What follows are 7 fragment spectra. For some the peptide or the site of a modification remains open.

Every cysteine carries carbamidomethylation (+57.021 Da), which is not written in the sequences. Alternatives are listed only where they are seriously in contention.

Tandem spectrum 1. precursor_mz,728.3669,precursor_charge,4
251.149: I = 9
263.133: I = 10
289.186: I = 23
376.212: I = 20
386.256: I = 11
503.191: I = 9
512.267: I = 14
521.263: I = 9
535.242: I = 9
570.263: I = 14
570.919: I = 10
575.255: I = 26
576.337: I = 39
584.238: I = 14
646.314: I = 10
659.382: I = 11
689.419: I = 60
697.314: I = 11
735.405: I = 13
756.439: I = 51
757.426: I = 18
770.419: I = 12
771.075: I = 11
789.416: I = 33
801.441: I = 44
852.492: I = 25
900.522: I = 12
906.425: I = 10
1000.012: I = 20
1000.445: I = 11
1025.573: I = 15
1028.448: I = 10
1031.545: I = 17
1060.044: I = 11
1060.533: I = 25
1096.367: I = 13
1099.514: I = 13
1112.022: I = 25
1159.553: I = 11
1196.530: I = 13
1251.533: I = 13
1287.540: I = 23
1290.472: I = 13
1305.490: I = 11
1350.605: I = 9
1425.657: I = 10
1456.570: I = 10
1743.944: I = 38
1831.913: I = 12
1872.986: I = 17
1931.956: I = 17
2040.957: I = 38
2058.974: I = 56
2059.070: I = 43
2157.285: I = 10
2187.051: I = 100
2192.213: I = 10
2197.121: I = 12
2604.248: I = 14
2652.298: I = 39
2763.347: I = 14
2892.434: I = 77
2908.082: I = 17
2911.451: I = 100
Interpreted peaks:
* 289.186 = y3
* 376.212 = y4
* 575.255 = b9-H2O++
* 576.337 = y6
* 584.238 = b5-H2O
* 689.419 = y7
* 697.314 = b6-H2O
* 770.419 = y21+++
* 852.492 = y8
* 1159.553 = b20-NH3++
* 1743.944 = y17
* 1872.986 = y18
* 2040.957 = b18-H2O
* 2058.974 = b18
* 2059.070 = y19
* 2604.248 = b23-H2O
* 2763.347 = y25-H2O
Best hit: EKDNDLHWEPIRDPAGGQYLTVSAAK
Confidence: high, 90%
Mods: none
Monoisotopic mass: 2909.4308 Da
Bonds covered: 9 of 25

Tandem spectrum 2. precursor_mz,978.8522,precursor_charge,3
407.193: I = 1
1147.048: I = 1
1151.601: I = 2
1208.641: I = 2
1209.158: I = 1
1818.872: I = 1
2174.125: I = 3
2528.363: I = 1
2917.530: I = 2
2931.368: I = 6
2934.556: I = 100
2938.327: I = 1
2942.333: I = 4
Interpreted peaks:
* 407.193 = b3
* 1151.601 = y21++
* 2174.125 = y20
* 2528.363 = y23
* 2934.556 = p
Best hit: DKYILQGVTSWGLGCARPNKPGVYVR
Confidence: low, 60%

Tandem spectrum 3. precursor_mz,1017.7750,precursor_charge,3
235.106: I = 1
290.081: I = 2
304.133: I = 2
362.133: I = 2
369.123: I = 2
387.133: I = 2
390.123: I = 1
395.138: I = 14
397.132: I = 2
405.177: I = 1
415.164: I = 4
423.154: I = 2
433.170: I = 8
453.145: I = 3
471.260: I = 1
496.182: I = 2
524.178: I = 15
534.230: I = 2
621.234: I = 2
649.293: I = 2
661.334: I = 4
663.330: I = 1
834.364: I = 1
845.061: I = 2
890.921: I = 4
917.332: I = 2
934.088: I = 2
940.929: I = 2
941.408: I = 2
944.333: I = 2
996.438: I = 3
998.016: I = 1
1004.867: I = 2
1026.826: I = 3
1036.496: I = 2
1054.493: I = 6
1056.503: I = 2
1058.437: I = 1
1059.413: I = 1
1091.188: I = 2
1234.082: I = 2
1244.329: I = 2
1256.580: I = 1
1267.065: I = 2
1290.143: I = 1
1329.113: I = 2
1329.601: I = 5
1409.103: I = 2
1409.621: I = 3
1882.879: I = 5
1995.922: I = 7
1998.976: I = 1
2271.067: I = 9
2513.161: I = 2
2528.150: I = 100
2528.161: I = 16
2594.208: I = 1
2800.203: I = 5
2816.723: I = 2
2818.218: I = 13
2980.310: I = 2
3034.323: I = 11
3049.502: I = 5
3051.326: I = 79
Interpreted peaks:
* 235.106 = b2
* 290.081 = CE internal
* 369.123 = CEP-H2O internal
* 387.133 = CEP internal
* 395.138 = b3
* 453.145 = YCE internal
* 496.182 = a4
* 524.178 = b4
* 621.234 = b5
* 661.334 = y5
* 940.929 = y15++
* 944.333 = b7
* 996.438 = p-CH4SO+++
* 1036.496 = y8
* 1054.493 = y17++
* 1329.113 = y21++
* 1409.103 = y22++
* 1409.621 = y11
* 2271.067 = y18
* 2528.150 = y20
* 2800.203 = y22-NH3
* 2980.310 = y23
* 3051.326 = p
Best hit: AYCEPCYINTLEQCNVCSKPIM[Oxidation]ER
Confidence: high, 90%
Mods: oxidation on M22
Monoisotopic mass: 3050.3065 Da
Bonds covered: 11 of 23

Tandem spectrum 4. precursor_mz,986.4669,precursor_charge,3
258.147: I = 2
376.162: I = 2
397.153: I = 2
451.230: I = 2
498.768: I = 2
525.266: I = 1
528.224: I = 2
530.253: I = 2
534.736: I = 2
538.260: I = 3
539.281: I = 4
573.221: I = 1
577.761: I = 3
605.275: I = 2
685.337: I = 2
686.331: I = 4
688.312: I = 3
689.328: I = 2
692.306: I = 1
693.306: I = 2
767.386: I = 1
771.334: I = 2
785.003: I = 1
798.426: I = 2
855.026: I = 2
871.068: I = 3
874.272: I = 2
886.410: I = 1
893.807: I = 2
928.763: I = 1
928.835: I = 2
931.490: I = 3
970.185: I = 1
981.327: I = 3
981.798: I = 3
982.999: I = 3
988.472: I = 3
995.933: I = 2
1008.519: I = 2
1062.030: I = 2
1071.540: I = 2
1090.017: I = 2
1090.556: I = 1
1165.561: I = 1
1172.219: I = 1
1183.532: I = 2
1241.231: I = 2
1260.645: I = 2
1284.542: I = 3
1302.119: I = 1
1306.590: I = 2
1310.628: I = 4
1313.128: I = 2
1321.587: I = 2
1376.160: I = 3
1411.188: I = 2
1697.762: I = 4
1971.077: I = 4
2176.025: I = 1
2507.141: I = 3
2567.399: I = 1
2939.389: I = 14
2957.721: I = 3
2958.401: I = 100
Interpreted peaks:
* 376.162 = y3-NH3
* 451.230 = b4
* 530.253 = y4
* 538.260 = b5
* 577.761 = y10++
* 685.337 = b6
* 688.312 = y6
* 692.306 = y12++
* 771.334 = y14++
* 1062.030 = b20-H2O++
* 1260.645 = b11
* 1302.119 = y24-NH3++
* 1310.628 = y24++
* 1697.762 = y16
* 2507.141 = y23
Best hit: HAELSFVFLTDGVTGNDSLHESAHSMR
Confidence: high, 90%
Mods: none
Monoisotopic mass: 2956.3774 Da
Bonds covered: 10 of 26

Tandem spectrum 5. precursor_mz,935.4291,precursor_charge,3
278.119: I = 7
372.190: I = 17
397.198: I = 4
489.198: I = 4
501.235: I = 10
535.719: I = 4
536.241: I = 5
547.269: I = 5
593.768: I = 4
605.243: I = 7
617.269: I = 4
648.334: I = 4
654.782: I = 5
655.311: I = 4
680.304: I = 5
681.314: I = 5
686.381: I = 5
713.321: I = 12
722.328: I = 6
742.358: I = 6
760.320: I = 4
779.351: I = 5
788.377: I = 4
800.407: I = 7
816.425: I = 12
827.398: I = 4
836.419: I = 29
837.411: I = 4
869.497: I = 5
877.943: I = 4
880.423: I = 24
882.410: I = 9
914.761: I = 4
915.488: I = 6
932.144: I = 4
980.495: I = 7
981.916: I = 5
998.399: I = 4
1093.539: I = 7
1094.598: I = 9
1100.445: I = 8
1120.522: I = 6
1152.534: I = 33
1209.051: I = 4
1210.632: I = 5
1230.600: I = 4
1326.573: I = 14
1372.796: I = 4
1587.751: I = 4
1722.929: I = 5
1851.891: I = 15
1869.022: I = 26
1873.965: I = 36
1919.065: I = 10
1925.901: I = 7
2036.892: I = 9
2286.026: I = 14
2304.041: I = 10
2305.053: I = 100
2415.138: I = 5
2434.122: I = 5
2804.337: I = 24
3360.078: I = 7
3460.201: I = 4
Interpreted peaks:
* 372.190 = b3
* 397.198 = y7++
* 501.235 = b4
* 547.269 = y10++
* 655.311 = b6
* 680.304 = y6
* 816.425 = y8-CH4SO
* 880.423 = y8
* 915.488 = y9-CH4SO
* 981.916 = y17-NH3++
* 1093.539 = y10
* 1120.522 = y21-CH4SO++
* 1152.534 = y21++
* 2036.892 = y18
* 2286.026 = y21-H2O
* 2304.041 = y21
Best hit: [Gln->pyro-Glu]-QIFEPGLGMEHCDTLNVSLQM[Oxidation]GSNK
Confidence: high, 90%
Mods: cyclisation to pyroglutamate on the N-terminus and oxidation on M21
Monoisotopic mass: 2803.2615 Da
Bonds covered: 8 of 24

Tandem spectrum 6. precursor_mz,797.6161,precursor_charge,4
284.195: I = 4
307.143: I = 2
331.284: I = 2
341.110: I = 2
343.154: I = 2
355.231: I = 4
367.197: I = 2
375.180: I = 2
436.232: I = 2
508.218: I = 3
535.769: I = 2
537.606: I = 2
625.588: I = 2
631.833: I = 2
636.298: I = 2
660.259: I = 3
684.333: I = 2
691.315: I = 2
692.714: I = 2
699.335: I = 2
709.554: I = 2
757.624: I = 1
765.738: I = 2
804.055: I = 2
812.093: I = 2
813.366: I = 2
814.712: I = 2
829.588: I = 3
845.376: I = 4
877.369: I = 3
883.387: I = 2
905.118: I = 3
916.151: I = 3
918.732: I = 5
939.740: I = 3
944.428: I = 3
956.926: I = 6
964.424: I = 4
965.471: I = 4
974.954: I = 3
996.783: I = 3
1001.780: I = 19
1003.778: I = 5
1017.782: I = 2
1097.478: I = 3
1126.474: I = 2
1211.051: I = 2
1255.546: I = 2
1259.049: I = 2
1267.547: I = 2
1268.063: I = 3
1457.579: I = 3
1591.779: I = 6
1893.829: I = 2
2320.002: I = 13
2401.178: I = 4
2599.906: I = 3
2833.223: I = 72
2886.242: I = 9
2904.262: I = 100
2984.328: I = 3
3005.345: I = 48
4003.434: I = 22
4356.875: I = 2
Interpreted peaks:
* 284.195 = b3
* 307.143 = y2
* 355.231 = b4
* 508.218 = y4
* 660.259 = y10++
* 1001.780 = y25+++
* 2320.002 = y18
* 2401.178 = b21-H2O
* 2833.223 = y23
* 2886.242 = y24-H2O
* 2904.262 = y24
Best hit: AIVAGDQNVEYKGTVWHKDCFTCSNCK
Confidence: high, 90%
Mods: only the fixed ones
Monoisotopic mass: 3186.4321 Da
Bonds covered: 7 of 26

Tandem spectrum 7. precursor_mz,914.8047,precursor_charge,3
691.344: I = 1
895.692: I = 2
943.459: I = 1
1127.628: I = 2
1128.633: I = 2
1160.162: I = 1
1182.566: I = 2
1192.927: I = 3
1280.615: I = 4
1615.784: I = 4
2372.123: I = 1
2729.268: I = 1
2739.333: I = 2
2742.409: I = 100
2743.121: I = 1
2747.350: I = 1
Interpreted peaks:
* 691.344 = b11++
* 1127.628 = y10
* 1128.633 = y10 13C
* 1280.615 = b10
* 1615.784 = b13
* 2742.409 = p
Best hit: FYQDLKDRDVTFSPATIENELIK
Confidence: low, 60%

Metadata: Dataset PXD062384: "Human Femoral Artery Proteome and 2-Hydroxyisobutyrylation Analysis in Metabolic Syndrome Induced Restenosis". Sample source (organism): Homo sapiens. Cleaved with trypsin. The data come from timsTOF Pro. Multiply charged fragments may be listed at their singly charged m/z, since the data were charge-deconvoluted.